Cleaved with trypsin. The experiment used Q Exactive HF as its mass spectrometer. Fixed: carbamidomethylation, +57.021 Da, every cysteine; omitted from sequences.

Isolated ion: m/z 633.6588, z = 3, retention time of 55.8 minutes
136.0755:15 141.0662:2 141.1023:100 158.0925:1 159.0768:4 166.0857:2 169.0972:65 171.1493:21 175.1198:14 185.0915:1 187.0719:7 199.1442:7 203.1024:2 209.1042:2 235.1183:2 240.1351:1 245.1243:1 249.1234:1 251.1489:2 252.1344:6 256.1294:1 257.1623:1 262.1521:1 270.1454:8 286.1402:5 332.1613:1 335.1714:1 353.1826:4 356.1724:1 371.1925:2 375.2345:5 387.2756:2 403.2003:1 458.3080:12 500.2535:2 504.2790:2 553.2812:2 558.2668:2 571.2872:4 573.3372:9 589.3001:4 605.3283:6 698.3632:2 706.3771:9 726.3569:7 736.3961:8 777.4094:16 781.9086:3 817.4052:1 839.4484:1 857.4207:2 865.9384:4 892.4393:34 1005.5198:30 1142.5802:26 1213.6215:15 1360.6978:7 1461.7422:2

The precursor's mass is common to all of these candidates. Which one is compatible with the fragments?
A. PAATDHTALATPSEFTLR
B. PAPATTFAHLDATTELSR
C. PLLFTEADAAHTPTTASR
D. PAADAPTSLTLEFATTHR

PAPATTFAHLDATTELSR, option B. Matches (b and y ions) = 4 for A, 17 for B, 2 for C and 4 for D.

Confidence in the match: confident
Fragment annotation: 141.1023: a_2; 158.0925: y_1-NH3; 159.0768: int. DA-CO; 169.0972: b_2; 175.1198: y_1; 185.0915: int. TT-H2O; 187.0719: int. DA; 203.1024: int. TT; 209.1042: int. AH; 240.1351: int. APA; 245.1243: y_2-NH3; 249.1234: int. TF; 251.1489: int. HL; 252.1344: int. PAT-H2O; 262.1521: y_2; 270.1454: int. PAT; 356.1724: int. FAH; 371.1925: int. PATT; 375.2345: y_3; 504.2790: y_4; 589.3001: int. PATTFA; 605.3283: y_5; 706.3771: y_6; 777.4094: y_7; 781.9086: y_14++; 817.4052: y_15++; 857.4207: y_16-NH3++; 865.9384: y_16++; 892.4393: y_8; 1005.5198: y_9; 1142.5802: y_10; 1213.6215: y_11; 1360.6978: y_12; 1461.7422: y_13